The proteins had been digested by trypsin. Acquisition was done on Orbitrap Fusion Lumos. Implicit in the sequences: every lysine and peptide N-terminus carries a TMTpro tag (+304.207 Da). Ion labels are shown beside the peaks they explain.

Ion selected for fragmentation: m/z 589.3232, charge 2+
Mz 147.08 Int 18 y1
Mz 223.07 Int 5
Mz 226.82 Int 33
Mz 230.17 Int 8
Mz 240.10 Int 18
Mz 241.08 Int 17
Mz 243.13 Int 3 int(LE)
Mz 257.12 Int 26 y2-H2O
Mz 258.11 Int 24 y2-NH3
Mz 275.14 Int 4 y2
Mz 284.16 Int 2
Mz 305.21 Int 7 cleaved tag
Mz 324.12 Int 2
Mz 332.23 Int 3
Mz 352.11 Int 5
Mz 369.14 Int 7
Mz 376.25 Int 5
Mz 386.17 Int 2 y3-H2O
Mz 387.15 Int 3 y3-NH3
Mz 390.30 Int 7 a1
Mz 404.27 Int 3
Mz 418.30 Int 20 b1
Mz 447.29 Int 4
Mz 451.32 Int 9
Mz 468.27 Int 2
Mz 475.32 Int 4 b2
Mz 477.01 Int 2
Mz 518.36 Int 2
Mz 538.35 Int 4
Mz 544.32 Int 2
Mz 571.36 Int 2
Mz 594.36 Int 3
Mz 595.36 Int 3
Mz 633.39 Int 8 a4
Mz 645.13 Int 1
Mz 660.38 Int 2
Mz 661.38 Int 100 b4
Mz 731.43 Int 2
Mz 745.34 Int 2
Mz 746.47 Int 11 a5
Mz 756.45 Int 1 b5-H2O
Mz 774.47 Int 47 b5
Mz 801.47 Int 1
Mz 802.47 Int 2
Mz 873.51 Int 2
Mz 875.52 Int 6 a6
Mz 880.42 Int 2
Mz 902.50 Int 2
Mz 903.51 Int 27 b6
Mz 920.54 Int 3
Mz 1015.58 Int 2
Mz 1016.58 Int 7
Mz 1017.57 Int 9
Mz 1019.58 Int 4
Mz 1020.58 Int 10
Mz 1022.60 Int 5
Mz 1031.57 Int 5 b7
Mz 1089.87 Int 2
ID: IGDALEQQ - 0.99
Mods: only the fixed ones
Explained intensity: 62%
Observed mass: 1176.632 Da